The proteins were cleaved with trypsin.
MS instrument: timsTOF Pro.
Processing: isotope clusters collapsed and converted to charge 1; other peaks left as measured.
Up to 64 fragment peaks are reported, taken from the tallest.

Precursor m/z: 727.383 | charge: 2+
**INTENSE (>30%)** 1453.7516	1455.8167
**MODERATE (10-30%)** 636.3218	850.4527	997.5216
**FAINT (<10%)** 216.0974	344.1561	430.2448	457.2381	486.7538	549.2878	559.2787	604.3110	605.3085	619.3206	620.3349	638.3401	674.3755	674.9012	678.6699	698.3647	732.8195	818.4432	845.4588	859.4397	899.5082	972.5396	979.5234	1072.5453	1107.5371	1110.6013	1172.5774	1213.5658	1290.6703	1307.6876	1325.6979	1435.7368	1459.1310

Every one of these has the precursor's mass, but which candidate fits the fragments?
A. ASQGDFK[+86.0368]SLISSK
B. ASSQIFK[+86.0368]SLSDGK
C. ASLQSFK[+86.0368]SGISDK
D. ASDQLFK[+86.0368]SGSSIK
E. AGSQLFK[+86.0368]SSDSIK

Best fit: E
Series b and y, matched ions: 2 for A, 0 for B, 0 for C, 1 for D and 12 for E.

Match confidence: good, 90%
Matched peaks: 549.2878 y5, 636.3218 y6, 850.4527 y7, 997.5216 y8, 1110.6013 y9, 1325.6979 y11, 216.0974 b3, 344.1561 b4, 457.2381 b5, 604.3110 b6, 818.4432 b7, 1107.5371 b10, 1307.6876 y11-H2O, 1453.7516 prec